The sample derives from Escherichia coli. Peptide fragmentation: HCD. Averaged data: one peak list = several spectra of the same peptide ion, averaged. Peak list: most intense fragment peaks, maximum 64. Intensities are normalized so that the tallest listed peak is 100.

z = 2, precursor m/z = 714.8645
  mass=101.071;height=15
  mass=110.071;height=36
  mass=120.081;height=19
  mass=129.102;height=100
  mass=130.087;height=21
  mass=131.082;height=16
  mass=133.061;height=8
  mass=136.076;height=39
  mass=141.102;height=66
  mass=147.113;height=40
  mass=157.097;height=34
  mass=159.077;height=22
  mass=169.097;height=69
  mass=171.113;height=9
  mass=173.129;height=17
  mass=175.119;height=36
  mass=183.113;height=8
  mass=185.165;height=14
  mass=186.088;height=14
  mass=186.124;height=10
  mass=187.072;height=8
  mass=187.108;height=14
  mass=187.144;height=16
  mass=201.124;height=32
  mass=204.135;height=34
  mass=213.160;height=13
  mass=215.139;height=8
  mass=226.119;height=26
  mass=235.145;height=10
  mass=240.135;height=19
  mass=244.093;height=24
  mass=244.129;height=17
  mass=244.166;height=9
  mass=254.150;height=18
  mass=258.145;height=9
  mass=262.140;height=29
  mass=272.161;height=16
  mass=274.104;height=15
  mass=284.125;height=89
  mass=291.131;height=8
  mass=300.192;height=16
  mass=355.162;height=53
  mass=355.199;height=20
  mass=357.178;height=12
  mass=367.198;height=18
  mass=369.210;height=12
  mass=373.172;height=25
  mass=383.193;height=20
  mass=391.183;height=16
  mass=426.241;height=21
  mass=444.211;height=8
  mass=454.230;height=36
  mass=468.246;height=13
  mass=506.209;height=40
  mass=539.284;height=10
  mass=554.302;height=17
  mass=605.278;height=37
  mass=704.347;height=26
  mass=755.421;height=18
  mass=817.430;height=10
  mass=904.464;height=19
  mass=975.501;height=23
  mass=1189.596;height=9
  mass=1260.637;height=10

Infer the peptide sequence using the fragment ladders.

Given a precursor m/z of 714.8645 and a charge of 2+, the neutral mass equals 1427.714 Da.

Beginning at water plus a proton (19.018), read the y ions from the C-terminus:
y1 147.113: +128.095 = K
y2 262.140: +115.027 = D
y3 391.183: +129.043 = E
y4 506.209: +115.026 = D
y5 605.278: +99.069 = V
y6 704.347: +99.069 = V
y7 817.430: +113.083 = L/I
y8 904.464: +87.034 = S
y9 975.501: +71.037 = A
y11 1189.596: +214.095 = maybe D + V; order not shown
y12 1260.637: +71.041 = A
Delta (MH+ - last y): 168.08 = maybe A + P; order not shown

b series, N-terminal end first, starting from the mass of a proton (1.007):
b2 169.097: +168.090 = maybe A + P; order not shown
b3 240.135: +71.038 = A
b4 355.162: +115.027 = D
b5 454.230: +99.068 = V

The steps fix (168.090 Da)ADVASLVVDEDK, where a mass stands for residues that they leave open. Read L as L or I.

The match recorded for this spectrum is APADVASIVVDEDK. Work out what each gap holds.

The gap of 168.090 is AP, calculated 168.090.
Peptide mass: 1427.714 Da (calculated).

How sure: 0.99
Explained peaks: 129.102 -> y1-H2O | 284.125 -> PAD internal | 169.097 -> b2 | 141.102 -> a2 | 355.162 -> b4 | 506.209 -> y4 | 147.113 -> y1 | 605.278 -> y5 | 454.230 -> b5 | 262.140 -> y2 | 704.347 -> y6 | 373.172 -> y3-H2O | 975.501 -> y9 | 426.241 -> a5 | 130.087 -> y1-NH3 | 383.193 -> PADV internal | 240.135 -> b3 | 904.464 -> y8 | 254.150 -> ASI-H2O internal | 244.129 -> y2-H2O | 391.183 -> y3 | 272.161 -> ASI internal | 300.192 -> SIV internal | 357.178 -> ADVA internal | 817.430 -> y7 | 1260.637 -> y12 | 1189.596 -> y11 | 258.145 -> VAS internal